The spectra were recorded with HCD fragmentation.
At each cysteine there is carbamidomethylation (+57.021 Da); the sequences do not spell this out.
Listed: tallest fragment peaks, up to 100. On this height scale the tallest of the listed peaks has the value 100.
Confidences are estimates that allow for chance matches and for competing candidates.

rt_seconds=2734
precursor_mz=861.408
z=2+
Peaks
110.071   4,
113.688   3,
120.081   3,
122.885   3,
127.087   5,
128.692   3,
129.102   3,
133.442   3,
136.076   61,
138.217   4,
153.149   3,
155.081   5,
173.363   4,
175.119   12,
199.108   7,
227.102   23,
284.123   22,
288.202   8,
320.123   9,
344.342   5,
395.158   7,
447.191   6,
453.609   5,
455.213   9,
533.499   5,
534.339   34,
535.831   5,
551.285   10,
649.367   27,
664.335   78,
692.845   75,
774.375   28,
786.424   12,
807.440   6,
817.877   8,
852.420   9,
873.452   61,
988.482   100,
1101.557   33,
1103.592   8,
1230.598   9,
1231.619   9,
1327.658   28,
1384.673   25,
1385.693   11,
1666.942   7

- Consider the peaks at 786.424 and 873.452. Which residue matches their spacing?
  Measured gap 87.028 versus residue mass 87.032: a match to serine (S).

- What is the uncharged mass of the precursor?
  1720.801 Da, obtained as 2 × (m/z − 1.00728).

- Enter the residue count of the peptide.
  Length: 15 residues.

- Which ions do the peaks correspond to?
  175.12: y1 +R, 288.20: y2 +L, 534.34: y4 +FV, 649.37: y5 +D, 786.42: y6 +H, 873.45: y7 +S, 988.48: y8 +D, 1101.56: y9 +I, 551.29: y9^2, 1230.60: y10 +E, 1327.66: y11 +P, 664.34: y11^2, 1384.67: y12 +G, 692.85: y12^2, 774.38: y13^2 +Y, 395.16: b4, 320.12: b3-18, 127.09: internal GP-28, 155.08: internal GP, 199.11: internal PE-28, 227.10: internal PE, 284.12: internal GPE, 455.21: internal PEID, 110.07: imm. H, 120.08: imm. F, 136.08: imm. Y

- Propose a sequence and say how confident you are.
  SSYGPEIDSHDFVLR
Conf.: very high
Competing matches: none in contention

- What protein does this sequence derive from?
  CMP-N-acetylneuraminate-beta-galactosamide-alpha-2,3-sialyltransferase 1 (ST3GAL1, Q11201), residues 154 to 168.